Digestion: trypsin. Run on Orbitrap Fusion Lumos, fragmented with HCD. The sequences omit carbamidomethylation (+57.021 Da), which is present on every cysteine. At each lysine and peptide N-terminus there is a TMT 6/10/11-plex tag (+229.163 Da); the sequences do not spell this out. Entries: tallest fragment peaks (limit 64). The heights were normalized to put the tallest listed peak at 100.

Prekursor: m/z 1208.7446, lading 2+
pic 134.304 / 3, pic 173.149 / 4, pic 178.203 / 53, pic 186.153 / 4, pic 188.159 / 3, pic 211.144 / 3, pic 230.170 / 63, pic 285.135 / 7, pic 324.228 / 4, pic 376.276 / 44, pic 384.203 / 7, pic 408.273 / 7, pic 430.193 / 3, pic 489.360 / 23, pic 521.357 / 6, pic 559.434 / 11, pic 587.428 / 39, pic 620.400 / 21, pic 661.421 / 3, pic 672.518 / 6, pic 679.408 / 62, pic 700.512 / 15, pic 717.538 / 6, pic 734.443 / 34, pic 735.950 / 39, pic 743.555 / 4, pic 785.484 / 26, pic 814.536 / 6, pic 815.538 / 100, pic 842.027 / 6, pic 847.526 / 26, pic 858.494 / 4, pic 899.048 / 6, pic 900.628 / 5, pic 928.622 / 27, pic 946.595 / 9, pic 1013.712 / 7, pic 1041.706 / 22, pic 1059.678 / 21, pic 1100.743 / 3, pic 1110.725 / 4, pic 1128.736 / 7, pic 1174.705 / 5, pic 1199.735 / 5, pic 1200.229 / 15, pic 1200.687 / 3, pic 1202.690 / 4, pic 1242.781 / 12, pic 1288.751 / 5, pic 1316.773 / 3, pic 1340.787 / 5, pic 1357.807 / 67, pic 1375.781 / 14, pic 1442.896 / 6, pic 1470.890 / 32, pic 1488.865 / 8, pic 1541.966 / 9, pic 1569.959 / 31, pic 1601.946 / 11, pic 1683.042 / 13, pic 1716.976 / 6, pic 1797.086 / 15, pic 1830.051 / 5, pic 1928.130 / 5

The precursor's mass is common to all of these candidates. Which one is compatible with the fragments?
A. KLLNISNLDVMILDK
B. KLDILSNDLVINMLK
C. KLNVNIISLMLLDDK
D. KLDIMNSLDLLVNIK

The answer is B. How many b and y ions match? 5 for A, 32 for B, 5 for C and 14 for D.

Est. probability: 0.99
Matched peaks:
| m/z | ion |
|---|---|
| 230.170 | intact tag |
| 376.276 | y1 |
| 430.193 | internal LSND |
| 489.360 | y2 |
| 559.434 | a1 |
| 587.428 | b1 |
| 620.400 | y3 |
| 672.518 | a2 |
| 679.408 | b8 2+ |
| 700.512 | b2 |
| 734.443 | y4 |
| 735.950 | b9 2+ |
| 785.484 | b10 2+ |
| 815.538 | b3 |
| 842.027 | b11 2+ |
| 847.526 | y5 |
| 899.048 | b12 2+ |
| 900.628 | a4 |
| 928.622 | b4 |
| 946.595 | y6 |
| 1013.712 | a5 |
| 1041.706 | b5 |
| 1059.678 | y7 |
| 1100.743 | a6 |
| 1110.725 | b6-H2O |
| 1128.736 | b6 |
| 1174.705 | y8 |
| 1199.735 | prec-H2O 2+ |
| 1200.229 | prec-NH3 2+ |
| 1242.781 | b7 |
| 1288.751 | y9 |
| 1340.787 | b8-NH3 |
| 1357.807 | b8 |
| 1375.781 | y10 |
| 1442.896 | a9 |
| 1470.890 | b9 |
| 1488.865 | y11 |
| 1541.966 | a10 |
| 1569.959 | b10 |
| 1601.946 | y12 |
| 1683.042 | b11 |
| 1716.976 | y13 |
| 1797.086 | b12 |
| 1830.051 | y14 |
| 1928.130 | b13 |